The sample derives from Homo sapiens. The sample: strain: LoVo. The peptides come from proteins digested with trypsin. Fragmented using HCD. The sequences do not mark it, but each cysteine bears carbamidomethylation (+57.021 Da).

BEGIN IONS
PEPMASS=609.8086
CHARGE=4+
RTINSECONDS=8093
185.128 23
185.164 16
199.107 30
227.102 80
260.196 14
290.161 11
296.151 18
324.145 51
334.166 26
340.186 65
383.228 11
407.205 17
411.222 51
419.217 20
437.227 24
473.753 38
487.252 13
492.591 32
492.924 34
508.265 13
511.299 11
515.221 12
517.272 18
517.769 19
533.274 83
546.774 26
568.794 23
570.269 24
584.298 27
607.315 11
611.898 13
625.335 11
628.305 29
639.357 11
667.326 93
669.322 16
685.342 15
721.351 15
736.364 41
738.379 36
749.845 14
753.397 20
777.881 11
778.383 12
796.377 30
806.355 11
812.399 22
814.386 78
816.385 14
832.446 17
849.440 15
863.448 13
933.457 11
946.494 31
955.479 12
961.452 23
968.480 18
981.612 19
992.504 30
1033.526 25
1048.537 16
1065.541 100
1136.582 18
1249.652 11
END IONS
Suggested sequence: HWLFTEFPELAPSQNQNHLK
Probability: 99%
Elemental formula: C113H162N30O31
Monoisotopic mass: 2435.2022 Da
Mass error: +1.3 ppm
Neutral mass: 2435.205 Da
Peak labels: 260.196 [y2+], 511.299 [y4+], 639.357 [y5+], 753.397 [y6+], 968.480 [y8+], 1065.541 [y9+], 533.274 [y9++], 1136.582 [y10+], 568.794 [y10++], 1249.652 [y11+], 625.335 [y11++], 738.379 [y13++], 492.591 [y13+++], 667.326 [y17+++], 324.145 [b2+], 437.227 [b3+], 584.298 [b4+], 685.342 [b5+], 814.386 [b6+], 961.452 [b7+], 778.383 [b13++], 736.364 [y6-NH3+], 419.217 [b3-H2O+], 334.166 [b5-H2O++], 796.377 [b6-H2O+], 296.151 [a2+], 933.457 [a7+], 185.128 [internal LA], 199.107 [internal PE-CO], 227.102 [internal PE], 340.186 [internal PEL], 411.222 [internal PELA], 487.252 [internal FPEL], 492.924 [y13+++ M+1]